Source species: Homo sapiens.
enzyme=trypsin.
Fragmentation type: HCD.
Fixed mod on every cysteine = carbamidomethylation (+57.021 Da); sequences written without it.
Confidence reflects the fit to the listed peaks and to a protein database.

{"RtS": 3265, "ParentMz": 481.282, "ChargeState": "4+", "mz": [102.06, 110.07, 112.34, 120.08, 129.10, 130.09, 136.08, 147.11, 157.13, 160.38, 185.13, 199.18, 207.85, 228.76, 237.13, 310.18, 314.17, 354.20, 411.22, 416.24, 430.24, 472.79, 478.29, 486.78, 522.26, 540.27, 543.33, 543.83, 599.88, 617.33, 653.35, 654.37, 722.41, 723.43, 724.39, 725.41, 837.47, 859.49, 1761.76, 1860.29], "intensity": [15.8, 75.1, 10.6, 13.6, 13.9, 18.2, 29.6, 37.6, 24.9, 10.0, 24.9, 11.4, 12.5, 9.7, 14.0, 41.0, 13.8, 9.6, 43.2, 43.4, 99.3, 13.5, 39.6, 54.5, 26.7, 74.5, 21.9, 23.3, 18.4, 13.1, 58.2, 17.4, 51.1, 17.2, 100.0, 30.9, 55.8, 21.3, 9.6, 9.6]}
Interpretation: ARIHPFHILIALETYK
Posterior probability: 0.99
Close rivals: none
Modifications: none; Chemical formula: C92H144N24O21; Monoisotopic mass: 1921.0938 Da; Bond coverage: 11 of 15; Organism: Homo sapiens; Observed mass: 1921.099 Da
Fragment assignments: [(724.39, "y6+"), (430.24, "b7++"), (110.07, "immonium H"), (540.27, "y4+"), (653.35, "y5+"), (837.47, "y7+"), (486.78, "b8++"), (722.41, "b6+"), (411.22, "y3+"), (310.18, "y2+"), (478.29, "b4+"), (147.11, "y1+"), (136.08, "immonium Y"), (185.13, "internal IA"), (157.13, "internal IA-CO"), (130.09, "y1-NH3+"), (102.06, "immonium E"), (129.10, "y1-H2O+"), (120.08, "immonium F")]